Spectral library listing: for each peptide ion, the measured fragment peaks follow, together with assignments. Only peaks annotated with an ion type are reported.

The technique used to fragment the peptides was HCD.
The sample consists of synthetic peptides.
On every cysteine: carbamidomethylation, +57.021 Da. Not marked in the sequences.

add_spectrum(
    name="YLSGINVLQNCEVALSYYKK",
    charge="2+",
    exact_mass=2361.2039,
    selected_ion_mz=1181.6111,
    peaks=[(275.207,7.07,"y_2"),(277.153,4.07,"b_2"),(421.206,4.51,"b_4"),(438.272,7.29,"y_3"),(506.294,7.23,"a_5"),(534.291,8.48,"b_5"),(601.334,8.11,"y_4"),(631.307,4.63,"b_6-NH3"),(648.333,6.36,"b_6"),(688.367,20.33,"y_5"),(719.412,4.40,"a_7"),(730.376,12.56,"b_7-NH3"),(747.403,24.83,"b_7"),(801.448,9.72,"y_6"),(843.462,4.91,"b_8-NH3"),(860.487,8.72,"b_8"),(872.493,17.37,"y_7"),(914.964,14.68,"y_15^2"),(971.516,8.29,"y_16^2"),(988.542,8.70,"b_9"),(1000.013,9.28,"y_17^2"),(1035.020,5.67,"y_18-NH3^2"),(1043.537,57.98,"y_18^2"),(1100.069,5.26,"y_19^2"),(1100.598,4.44,"y_9"),(1102.584,4.62,"b_10"),(1172.610,28.52,"prec-H2O^2"),(1173.095,100.00,"prec-NH3^2"),(1260.626,6.20,"y_10"),(1374.673,22.67,"y_11"),(1490.729,6.92,"b_13"),(1502.727,29.95,"y_12"),(1561.776,4.43,"b_14"),(1615.810,29.43,"y_13"),(1674.844,6.77,"b_15"),(1714.869,5.84,"y_14"),(1828.931,16.02,"y_15")]
)
Confidence in the match: 99%

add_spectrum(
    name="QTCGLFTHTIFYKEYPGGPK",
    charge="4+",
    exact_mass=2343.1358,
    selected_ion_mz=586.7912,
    peaks=[(120.081,1.75,"immonium F"),(129.102,3.59,"y_1-H2O"),(133.043,2.49,"immonium C(cam)"),(136.076,2.43,"immonium Y"),(213.087,2.45,"b_2-NH3"),(230.114,1.73,"b_2"),(373.117,1.21,"b_3-NH3"),(430.139,6.12,"b_4-NH3"),(455.262,3.00,"y_5"),(512.932,2.42,"y_13^3"),(515.228,1.53,"b_9-NH3^2"),(529.515,8.13,"y_18^4"),(529.766,7.91,"y_18^4 isotope"),(543.223,1.68,"b_5-NH3"),(546.616,3.79,"y_14^3"),(582.289,73.05,"prec-H2O^4"),(582.539,100.00,"prec-NH3^4"),(593.300,2.40,"y_10^2"),(595.639,21.88,"y_15^3"),(618.326,2.30,"y_6"),(633.333,3.81,"y_16^3"),(644.809,1.58,"b_11-H2O^2"),(649.840,1.42,"y_11^2"),(652.340,24.08,"y_17^3"),(705.684,14.11,"y_18^3"),(739.368,2.90,"y_19^3"),(747.367,3.90,"y_7"),(768.895,2.82,"y_13^2"),(819.420,2.60,"y_14^2"),(892.955,2.92,"y_15^2")]
)
Confidence in the match: 99%

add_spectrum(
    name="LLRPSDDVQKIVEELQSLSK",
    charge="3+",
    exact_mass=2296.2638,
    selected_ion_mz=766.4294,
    peaks=[(129.102,35.96,"y_1-H2O"),(234.145,23.91,"y_2"),(576.822,29.54,"b_10^2"),(633.368,100.00,"b_11^2"),(637.370,29.56,"y_11^2"),(675.408,23.29,"y_6"),(682.389,22.07,"b_6"),(682.897,52.27,"b_12^2"),(738.919,42.66,"b_13-NH3^2"),(750.932,57.34,"y_13^2"),(760.432,86.58,"prec-H2O^3"),(797.424,27.58,"b_7"),(804.440,24.38,"y_7"),(808.451,30.33,"y_14^2"),(811.935,21.90,"b_14^2"),(856.964,21.28,"y_15-H2O^2"),(868.477,49.71,"b_15^2"),(909.490,83.35,"y_16^2"),(932.519,21.87,"b_16^2"),(933.498,56.71,"y_8"),(958.020,27.05,"y_17^2"),(1024.549,39.07,"b_9"),(1032.555,84.36,"y_9"),(1145.641,32.53,"y_10")]
)
Confidence in the match: 99%